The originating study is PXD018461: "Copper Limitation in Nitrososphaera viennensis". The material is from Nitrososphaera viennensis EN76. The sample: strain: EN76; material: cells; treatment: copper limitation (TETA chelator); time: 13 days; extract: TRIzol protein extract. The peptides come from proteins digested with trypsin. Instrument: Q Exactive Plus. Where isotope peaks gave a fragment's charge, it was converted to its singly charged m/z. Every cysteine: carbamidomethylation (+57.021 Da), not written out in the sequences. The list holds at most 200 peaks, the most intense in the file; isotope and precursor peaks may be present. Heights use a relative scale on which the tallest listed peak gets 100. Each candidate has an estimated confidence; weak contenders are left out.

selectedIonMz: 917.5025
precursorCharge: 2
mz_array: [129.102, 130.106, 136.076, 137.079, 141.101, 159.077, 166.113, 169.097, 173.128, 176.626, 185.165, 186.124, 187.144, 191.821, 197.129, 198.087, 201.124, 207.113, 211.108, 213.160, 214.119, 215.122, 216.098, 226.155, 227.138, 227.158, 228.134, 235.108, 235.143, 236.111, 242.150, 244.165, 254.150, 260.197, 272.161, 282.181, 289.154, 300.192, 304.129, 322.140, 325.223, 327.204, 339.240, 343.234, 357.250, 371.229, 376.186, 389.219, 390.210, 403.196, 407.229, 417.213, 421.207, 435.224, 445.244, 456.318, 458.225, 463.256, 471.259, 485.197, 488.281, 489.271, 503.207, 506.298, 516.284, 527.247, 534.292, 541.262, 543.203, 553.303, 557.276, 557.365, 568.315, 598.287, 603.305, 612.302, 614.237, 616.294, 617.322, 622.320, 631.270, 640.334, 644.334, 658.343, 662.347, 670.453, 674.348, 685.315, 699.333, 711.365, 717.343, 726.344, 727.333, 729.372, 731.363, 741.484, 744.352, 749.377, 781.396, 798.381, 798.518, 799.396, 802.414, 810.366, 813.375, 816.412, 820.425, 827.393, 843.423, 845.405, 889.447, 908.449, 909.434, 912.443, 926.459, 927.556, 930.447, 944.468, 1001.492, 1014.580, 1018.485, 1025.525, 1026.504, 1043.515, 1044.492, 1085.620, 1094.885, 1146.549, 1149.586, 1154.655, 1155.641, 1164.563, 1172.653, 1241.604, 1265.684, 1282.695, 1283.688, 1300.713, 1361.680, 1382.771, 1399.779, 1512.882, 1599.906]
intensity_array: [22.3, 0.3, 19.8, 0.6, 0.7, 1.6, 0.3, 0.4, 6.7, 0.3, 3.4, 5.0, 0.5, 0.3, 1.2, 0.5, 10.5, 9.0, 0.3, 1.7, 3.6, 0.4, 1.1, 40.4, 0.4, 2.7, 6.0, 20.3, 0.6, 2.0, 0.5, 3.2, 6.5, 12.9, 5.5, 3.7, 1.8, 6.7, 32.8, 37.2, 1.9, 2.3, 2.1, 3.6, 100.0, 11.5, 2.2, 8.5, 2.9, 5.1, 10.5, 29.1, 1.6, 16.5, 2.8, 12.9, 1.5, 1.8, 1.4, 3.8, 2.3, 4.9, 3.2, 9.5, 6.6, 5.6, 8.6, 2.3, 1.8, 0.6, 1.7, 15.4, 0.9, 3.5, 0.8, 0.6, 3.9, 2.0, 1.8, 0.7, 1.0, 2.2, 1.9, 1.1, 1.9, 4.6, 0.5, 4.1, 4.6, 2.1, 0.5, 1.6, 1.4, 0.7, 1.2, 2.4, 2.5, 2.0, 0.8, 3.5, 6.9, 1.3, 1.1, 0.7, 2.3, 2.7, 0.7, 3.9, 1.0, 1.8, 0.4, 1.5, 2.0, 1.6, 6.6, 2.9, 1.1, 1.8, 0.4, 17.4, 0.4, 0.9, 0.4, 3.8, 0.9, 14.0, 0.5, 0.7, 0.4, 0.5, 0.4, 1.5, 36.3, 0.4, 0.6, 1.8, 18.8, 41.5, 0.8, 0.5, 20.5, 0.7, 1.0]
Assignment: YASLVQSASEGAITVPKL (confidence 99%)
Modifications: none; Chemical formula: C82H136N20O27; Theoretical neutral mass: 1832.9884 Da; Precursor mass error: +1.1 ppm; Intensity explained: 77%; Cleavages seen: 14 of 17; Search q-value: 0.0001; Protein's organism: Nitrososphaera viennensis; Neutral mass: 1832.990 Da
Labelled peaks: immonium Y 136.076; immonium Y 13C 137.079; internal-AS 159.077; internal-SL-CO 173.128; internal-LV-CO 185.165; internal-VP 197.129; internal-QS-H2O 198.087; internal-SL 201.124; a2 207.113; internal-LV 213.160; internal-QS 216.098; internal-PK 226.155; internal-PK 13C 227.158; internal-VQ 228.134; b2 235.108; b2 13C 236.111; internal-GAI 242.150; internal-ASL-H2O 254.150; y2 260.197; internal-ASL 272.161; internal-SLV-H2O 282.181; internal-SLV 300.192; b3-H2O 304.129; b3 322.140; internal-VPK 325.223; y3-H2O 339.240; y3 357.250; internal-ASLV 371.229; a4 407.229; b4-H2O 417.213; b4 435.224; y4 456.318; a5 506.298; b5-H2O 516.284; b5 534.292; y5 557.365; b6-H2O 644.334; b6 662.347; y6 670.453; y7 741.484; b7 749.377; b8-H2O 802.414; b8 820.425; b9-H2O 889.447; y9 927.556; y10 1014.580; b10-H2O 1018.485; y11 1085.620; b12-H2O 1146.549; b12 1164.563; y12 1172.653; y13-H2O 1282.695; y13-NH3 1283.688; y13 1300.713; y14 1399.779; y16 1599.906